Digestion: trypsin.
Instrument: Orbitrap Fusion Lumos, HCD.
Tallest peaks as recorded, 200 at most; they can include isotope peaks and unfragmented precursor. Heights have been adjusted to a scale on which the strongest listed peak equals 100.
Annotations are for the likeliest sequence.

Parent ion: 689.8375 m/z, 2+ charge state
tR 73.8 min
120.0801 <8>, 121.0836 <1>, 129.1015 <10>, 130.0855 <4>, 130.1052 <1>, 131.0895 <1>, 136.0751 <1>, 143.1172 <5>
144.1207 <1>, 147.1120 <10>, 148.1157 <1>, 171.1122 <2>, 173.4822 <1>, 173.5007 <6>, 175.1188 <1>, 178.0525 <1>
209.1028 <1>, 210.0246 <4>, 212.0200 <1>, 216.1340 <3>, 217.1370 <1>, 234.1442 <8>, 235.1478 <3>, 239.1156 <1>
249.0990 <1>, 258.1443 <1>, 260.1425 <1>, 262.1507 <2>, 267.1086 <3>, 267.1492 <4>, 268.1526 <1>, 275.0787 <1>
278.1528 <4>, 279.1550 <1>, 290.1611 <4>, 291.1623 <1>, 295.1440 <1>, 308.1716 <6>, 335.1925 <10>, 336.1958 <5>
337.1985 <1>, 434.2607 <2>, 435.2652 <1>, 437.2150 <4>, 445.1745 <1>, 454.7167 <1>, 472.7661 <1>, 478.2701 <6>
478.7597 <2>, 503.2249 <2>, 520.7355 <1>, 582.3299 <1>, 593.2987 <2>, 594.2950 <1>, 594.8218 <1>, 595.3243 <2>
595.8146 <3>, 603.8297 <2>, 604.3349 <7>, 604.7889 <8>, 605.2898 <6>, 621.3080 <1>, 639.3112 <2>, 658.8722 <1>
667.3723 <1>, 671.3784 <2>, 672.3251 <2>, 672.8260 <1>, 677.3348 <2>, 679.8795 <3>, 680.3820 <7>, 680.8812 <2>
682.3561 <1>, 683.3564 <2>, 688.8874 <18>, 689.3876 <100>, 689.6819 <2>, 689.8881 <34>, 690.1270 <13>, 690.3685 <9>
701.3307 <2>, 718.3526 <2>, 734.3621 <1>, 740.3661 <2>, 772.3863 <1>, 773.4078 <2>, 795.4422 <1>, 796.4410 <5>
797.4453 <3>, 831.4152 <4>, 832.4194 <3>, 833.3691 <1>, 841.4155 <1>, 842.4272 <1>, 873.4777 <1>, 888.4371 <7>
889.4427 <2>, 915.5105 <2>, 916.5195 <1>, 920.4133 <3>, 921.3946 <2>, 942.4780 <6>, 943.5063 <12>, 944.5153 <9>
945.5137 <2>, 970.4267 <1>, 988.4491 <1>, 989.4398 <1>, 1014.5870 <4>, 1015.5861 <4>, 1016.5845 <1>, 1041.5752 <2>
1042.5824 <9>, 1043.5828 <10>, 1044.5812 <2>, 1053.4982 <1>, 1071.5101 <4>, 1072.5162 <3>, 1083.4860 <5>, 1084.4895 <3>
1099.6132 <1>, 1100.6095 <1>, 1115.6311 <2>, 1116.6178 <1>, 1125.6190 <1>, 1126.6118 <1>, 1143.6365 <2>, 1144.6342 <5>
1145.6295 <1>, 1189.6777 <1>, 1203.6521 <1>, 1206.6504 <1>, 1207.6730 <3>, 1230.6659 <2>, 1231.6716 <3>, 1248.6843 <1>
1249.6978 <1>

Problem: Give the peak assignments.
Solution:
147.11  y1+ +K
278.15  y2+ +M
478.27  y4+ +SI
593.30  y5+ +N[Deamidated]
740.37  y6+ +F
841.42  y7+ +T
942.48  y8+ +T
1071.51  y9+ +E
604.79  y10++ +H
171.11  b2+ +GI
308.17  b3+ +H
437.22  b4+ +E
639.31  b6+ +TT
988.45  b9+ +FN[Deamidated]S
129.10  y1-H2O+
130.09  y1-NH3+
260.14  y2-H2O+
1053.50  y9-H2O+
290.16  b3-H2O+
621.31  b6-H2O+
970.43  b9-H2O+
143.12  a2+
120.08  imm F
121.08  imm F iso1
130.11  y1-H2O+ iso1
131.09  y1-NH3+ iso1
144.12  a2+ iso1
148.12  y1+ iso1
279.16  y2+ iso1
291.16  b3-H2O+ iso1
605.29  y10++ iso1
1072.52  y9+ iso1

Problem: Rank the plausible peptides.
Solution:
1. GIHETTFN[Deamidated]SIMK - 99%

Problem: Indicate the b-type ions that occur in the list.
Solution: b2, b3, b4, b6 and b9.

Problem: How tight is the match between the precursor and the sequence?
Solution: From the calculated m/z, 689.8372, an error of +0.4 ppm follows.